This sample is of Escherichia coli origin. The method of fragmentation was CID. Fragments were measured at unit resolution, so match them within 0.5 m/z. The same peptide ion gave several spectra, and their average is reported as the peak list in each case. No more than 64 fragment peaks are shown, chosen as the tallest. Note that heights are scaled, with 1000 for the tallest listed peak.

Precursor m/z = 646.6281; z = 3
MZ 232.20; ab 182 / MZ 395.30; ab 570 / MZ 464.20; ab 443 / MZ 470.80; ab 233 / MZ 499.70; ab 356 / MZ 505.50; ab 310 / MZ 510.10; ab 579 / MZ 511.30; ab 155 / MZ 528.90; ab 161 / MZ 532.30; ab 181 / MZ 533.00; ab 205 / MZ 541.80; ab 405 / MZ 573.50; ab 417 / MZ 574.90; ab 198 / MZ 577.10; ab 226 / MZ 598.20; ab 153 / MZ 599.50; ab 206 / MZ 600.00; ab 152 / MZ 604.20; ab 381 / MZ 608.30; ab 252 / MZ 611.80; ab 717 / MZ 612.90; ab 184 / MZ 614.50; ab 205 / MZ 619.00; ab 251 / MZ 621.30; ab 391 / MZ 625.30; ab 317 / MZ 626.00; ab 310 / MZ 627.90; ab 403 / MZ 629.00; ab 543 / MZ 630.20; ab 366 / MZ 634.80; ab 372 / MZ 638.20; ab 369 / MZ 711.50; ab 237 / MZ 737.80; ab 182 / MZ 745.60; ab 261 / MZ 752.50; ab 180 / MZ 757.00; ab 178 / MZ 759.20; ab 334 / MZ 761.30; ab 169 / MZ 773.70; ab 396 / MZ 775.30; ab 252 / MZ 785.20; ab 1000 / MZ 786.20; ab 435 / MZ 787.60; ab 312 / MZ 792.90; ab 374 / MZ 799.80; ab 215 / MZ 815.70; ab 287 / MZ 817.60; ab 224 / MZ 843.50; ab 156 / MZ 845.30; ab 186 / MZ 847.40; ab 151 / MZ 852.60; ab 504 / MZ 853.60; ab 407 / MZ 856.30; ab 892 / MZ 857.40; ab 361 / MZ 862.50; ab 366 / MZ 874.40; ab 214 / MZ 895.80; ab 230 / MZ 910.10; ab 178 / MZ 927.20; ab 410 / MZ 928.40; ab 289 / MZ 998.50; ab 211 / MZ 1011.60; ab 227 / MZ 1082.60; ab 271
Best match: FSASASEIFAAAM(+15.99)QDYGR
Confidence in the match: 99%
Modified residues: oxidation on M13
Share of listed intensity explained: 45%
Source protein: Tail-specific protease (prc, P23865)
Identified fragments: [(232.20, "y2"), (395.30, "y3"), (510.10, "y4"), (638.20, "y5"), (785.20, "y6"), (856.30, "y7"), (927.20, "y8"), (998.50, "y9"), (499.70, "y9 2+"), (573.50, "y10 2+"), (737.80, "y13 2+"), (773.70, "y14 2+"), (852.60, "y16 2+"), (895.80, "y17 2+"), (464.20, "b5"), (470.80, "b9 2+"), (1082.60, "b11"), (541.80, "b11 2+"), (577.10, "b12 2+"), (775.30, "b8-H2O"), (511.30, "y4 isotope"), (786.20, "y6 isotope"), (857.40, "y7 isotope")]